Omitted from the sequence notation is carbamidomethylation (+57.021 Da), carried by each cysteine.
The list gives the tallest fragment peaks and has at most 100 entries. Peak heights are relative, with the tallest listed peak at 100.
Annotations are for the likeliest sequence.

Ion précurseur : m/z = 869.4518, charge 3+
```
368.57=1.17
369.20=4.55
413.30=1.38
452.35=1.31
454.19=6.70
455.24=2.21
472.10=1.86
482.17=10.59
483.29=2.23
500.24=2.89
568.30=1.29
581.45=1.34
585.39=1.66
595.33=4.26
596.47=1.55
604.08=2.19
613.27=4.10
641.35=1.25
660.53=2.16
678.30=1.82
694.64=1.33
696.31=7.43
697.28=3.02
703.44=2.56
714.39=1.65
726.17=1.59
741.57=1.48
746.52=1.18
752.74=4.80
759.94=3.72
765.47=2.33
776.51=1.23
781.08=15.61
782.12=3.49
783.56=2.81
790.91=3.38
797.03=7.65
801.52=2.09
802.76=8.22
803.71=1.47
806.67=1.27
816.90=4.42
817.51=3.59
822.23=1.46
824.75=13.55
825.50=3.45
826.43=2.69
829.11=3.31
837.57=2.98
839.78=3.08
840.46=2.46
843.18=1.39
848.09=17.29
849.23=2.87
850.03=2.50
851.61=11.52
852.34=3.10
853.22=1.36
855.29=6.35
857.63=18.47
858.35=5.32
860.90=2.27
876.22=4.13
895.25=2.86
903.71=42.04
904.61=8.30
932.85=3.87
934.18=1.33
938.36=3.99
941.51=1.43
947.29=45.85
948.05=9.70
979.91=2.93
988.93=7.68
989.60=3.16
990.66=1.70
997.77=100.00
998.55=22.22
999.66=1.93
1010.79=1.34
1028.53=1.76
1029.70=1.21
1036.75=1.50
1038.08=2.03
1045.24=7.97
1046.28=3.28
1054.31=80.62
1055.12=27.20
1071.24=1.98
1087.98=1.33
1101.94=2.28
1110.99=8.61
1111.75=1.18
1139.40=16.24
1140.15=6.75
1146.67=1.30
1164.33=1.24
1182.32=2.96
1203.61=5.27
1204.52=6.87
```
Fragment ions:
781.08	y_14 2+
824.75	y_15 2+ +S
903.71	y_17 2+ +GT
947.29	y_18 2+ +S
997.77	y_19 2+ +T
1054.31	y_20 2+ +L
1110.99	y_21 2+ +L
1139.40	y_22 2+ +G
1203.61	y_23 2+ +E
802.76	y_23 3+
500.24	b_5
613.27	b_6 +L
801.52	b_8 +TS
858.35	b_9 +G
482.17	b_5-H2O
595.33	b_6-H2O
696.31	b_7-H2O
840.46	b_9-H2O
483.29	b_5-H2O M+1
596.47	b_6-H2O M+1
697.28	b_7-H2O M+1
Call: EAEGLLTSGTSGPSINRELLEHAPK
Estimated probability: 0.99
Modified residues: none
Elemental formula: C111H184N32O40
Monoisotopic mass: 2605.3348 Da
Precursor mass error: -0.5 ppm
Share of listed intensity explained: 55%
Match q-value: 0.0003
Protein: Probable 2-ketogluconate reductase (yvcT, O32264)
Location: 45-69
Protein's organism: Bacillus subtilis
Neutral mass: 2605.334 Da

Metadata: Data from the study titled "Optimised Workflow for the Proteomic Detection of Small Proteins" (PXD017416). The sample originates from Bacillus subtilis subsp. subtilis str. 168. Sample conditions: strain: 168 trp+; material: cells; extract: Lys-C digest; method: LTQ Orbitrap Elite, CID. The fragmentation method was CID. Fragment masses are of low resolution, good to about 0.5 m/z.